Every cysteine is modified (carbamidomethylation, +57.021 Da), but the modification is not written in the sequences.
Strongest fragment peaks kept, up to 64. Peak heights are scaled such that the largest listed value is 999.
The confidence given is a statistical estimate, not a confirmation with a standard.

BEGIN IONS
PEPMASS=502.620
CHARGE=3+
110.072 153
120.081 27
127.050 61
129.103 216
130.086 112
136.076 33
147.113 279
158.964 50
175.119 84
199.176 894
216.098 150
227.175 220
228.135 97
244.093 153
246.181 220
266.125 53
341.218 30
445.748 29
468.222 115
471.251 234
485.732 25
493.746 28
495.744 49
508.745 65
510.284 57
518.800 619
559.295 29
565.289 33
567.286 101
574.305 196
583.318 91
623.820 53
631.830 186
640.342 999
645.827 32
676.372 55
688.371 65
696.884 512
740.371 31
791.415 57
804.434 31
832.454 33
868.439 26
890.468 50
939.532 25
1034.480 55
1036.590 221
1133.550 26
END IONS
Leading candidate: LLNEPAERHTVVK (prob. 99%)
Mods: none
Elemental formula: C66H112N20O20
Theoretical neutral mass: 1504.8362 Da
Intensity explained: 63%
Bond coverage: 7 of 12
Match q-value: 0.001
Observed mass: 1504.838 Da
Residues whose order the peaks leave open: A6-V11
Fragment matches: y1 147.113, y2 246.181, y8 939.532, y9 1036.590, y9 2+ 518.800, y10 2+ 583.318, y11 2+ 640.342, y12 2+ 696.884, b2 227.175, b3 341.218, y1-H2O 129.103, y1-NH3 130.086, y9-NH3 2+ 510.284, y11-NH3 2+ 631.830, y12-NH3 2+ 688.371, internal NE-CO 216.098, internal LN 228.135, internal NE 244.093, Imm-H 110.072

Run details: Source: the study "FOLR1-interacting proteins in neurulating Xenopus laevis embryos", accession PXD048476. The sample analysed here came from Xenopus laevis. Enzyme: trypsin. MS used: Q Exactive.